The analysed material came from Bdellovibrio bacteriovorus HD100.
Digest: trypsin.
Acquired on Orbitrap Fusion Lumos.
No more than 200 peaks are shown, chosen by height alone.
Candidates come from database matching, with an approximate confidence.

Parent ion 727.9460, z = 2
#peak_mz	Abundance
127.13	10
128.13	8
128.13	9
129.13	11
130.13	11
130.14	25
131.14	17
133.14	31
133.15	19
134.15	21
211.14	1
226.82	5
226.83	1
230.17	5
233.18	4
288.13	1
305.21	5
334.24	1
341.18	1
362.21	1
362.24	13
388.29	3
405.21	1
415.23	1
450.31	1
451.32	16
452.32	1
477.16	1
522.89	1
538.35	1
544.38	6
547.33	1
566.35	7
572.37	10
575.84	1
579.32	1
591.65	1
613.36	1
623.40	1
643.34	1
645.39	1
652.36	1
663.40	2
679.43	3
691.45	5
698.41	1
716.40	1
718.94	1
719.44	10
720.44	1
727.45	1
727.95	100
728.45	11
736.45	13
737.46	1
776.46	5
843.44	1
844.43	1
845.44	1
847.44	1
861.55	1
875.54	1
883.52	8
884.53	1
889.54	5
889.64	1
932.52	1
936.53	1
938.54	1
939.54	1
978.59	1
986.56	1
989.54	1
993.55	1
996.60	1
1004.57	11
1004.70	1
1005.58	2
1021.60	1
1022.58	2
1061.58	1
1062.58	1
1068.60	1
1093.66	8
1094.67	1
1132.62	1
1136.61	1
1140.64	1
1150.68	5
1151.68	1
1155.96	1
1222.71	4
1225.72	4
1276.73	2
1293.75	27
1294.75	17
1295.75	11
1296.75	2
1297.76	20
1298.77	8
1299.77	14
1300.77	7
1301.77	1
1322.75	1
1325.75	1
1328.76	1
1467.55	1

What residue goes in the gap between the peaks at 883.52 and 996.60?
The residue mass of leucine or isoleucine (L/I) is 113.08, which matches the gap of 113.08.

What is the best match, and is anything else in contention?
(+304.21)-GPLFGLDK(+304.21)
Posterior probability: 99%
Not ruled out: n/a

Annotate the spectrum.
127.13  reporter
128.13  reporter
128.13  reporter
129.13  reporter
130.13  reporter
130.14  reporter
131.14  reporter
133.14  reporter
133.15  reporter
134.15  reporter
211.14  int. PL
305.21  tag ion
334.24  a1
362.24  b1
415.23  int. PLFG
451.32  y1
452.32  y1 M+1
544.38  a3
547.33  y7 2+
566.35  y2
572.37  b3
643.34  int. PLFGLD
679.43  y3
691.45  a4
718.94  prec-H2O 2+
719.44  b4
720.44  b4 M+1
727.95  prec 2+
728.45  prec 2+ M+1
736.45  y4
737.46  y4 M+1
776.46  b5
861.55  a6
883.52  y5
884.53  y5 M+1
889.54  b6
978.59  y6-H2O
986.56  b7-H2O
996.60  y6
1004.57  b7
1005.58  b7 M+1
1093.66  y7
1094.67  y7 M+1

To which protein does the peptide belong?
Lon protease (lon, Q6MH16), residues 678 to 685.